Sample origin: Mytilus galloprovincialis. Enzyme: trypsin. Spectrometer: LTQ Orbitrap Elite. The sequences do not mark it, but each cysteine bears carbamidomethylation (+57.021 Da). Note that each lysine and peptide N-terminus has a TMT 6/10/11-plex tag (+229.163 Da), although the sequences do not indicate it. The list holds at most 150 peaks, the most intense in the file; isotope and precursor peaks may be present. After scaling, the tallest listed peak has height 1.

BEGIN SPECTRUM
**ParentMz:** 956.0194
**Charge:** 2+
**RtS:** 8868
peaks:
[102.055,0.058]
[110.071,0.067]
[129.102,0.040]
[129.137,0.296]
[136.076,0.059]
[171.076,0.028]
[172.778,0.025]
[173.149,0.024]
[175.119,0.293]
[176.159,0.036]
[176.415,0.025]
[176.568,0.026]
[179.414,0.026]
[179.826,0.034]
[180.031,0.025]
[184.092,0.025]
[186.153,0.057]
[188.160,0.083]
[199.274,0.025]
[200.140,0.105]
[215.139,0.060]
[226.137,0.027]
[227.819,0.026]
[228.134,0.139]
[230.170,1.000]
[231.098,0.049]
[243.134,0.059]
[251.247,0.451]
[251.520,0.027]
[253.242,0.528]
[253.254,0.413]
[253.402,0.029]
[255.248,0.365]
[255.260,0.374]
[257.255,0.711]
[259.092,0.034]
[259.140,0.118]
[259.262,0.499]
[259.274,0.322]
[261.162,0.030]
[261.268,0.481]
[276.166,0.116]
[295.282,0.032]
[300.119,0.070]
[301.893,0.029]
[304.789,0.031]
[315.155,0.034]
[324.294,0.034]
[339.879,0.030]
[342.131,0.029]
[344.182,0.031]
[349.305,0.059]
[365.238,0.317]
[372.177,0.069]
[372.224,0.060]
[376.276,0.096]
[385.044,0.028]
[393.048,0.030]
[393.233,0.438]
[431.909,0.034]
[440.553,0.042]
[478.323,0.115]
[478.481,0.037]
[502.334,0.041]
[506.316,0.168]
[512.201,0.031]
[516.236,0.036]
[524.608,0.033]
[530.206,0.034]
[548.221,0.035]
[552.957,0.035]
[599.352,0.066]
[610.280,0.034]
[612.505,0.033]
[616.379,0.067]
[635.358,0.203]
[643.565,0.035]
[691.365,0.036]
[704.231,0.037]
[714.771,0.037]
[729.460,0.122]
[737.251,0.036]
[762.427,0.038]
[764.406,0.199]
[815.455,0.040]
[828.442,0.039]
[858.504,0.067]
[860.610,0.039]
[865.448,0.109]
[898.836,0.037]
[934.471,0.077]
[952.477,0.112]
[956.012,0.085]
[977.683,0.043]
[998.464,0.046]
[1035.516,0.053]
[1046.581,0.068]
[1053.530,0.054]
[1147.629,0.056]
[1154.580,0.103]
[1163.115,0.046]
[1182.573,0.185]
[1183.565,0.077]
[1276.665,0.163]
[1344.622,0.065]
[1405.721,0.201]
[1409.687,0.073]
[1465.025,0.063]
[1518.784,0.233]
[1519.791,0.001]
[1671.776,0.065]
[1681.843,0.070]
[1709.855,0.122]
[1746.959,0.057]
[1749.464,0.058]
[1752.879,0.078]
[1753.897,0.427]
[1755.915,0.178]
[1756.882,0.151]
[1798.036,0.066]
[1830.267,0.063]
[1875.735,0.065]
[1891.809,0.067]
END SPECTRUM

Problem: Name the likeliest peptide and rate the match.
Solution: YIEETSTELNLLTR (confidence 99%)

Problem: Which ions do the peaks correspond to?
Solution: 102.055: imm E; 129.137: reporter; 136.076: imm Y; 175.119: y1; 230.170: cleaved tag; 259.140: y2-NH3; 276.166: y2; 344.182: internal TEL; 365.238: a1; 372.177: internal IEE; 372.224: y3-NH3; 393.233: b1; 478.323: a2; 502.334: y4; 506.316: b2; 599.352: y5-NH3; 616.379: y5; 635.358: b3; 729.460: y6; 764.406: b4; 858.504: y7; 865.448: b5; 934.471: b6-H2O; 952.477: b6; 956.012: parent²⁺; 1035.516: b7-H2O; 1046.581: y9; 1053.530: b7; 1147.629: y10; 1154.580: a8; 1182.573: b8; 1276.665: y11; 1405.721: y12; 1409.687: b10

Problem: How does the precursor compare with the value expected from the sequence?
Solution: The calculated value is m/z 956.0173, and the resulting error is +2.2 ppm.

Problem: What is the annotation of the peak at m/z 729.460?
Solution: Ion y6 is the peak at m/z 729.460: the last 6 residues (LNLLTR), charge 1+.

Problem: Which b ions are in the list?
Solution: b1, b2, b3, b4, b5, b6, b7, b8 and b10.